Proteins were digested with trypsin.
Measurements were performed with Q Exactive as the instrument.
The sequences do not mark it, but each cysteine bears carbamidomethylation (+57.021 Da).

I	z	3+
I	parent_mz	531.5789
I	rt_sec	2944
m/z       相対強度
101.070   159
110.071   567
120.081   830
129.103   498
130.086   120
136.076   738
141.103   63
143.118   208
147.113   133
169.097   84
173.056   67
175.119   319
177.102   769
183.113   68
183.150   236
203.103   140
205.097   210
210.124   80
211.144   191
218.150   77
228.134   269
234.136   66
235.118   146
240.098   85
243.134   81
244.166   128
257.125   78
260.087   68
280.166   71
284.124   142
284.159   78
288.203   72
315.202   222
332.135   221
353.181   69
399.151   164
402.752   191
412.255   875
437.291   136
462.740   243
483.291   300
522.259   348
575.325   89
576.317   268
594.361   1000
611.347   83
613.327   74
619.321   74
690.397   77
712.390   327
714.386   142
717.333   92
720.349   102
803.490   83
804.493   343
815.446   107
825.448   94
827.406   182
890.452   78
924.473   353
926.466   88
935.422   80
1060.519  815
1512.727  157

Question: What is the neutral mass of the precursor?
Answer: That works out to 1591.715 Da: (m/z − 1.00728) × 3.

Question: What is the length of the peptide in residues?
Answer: Peptide length = 15 residues.

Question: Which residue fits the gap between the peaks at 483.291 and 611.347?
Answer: Gap 128.056: glutamine (Q), residue mass 128.059.

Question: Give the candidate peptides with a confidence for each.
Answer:
- GFDPGEDTYQAPPAK (confidence 98%)

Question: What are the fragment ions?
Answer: 101.070: imm(Q); 120.081: imm(F); 129.103: y1-H2O; 130.086: y1-NH3; 136.076: imm(Y); 147.113: y1; 177.102: a2; 205.097: b2; 218.150: y2; 284.124: int PGE; 315.202: y3; 399.151: int DPGE; 412.255: y4; 483.291: y5; 611.347: y6

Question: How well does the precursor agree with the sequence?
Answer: Calc. m/z 531.5791, error -0.4 ppm.

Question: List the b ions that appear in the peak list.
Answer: b2.

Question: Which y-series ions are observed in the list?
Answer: y1, y2, y3, y4, y5 and y6.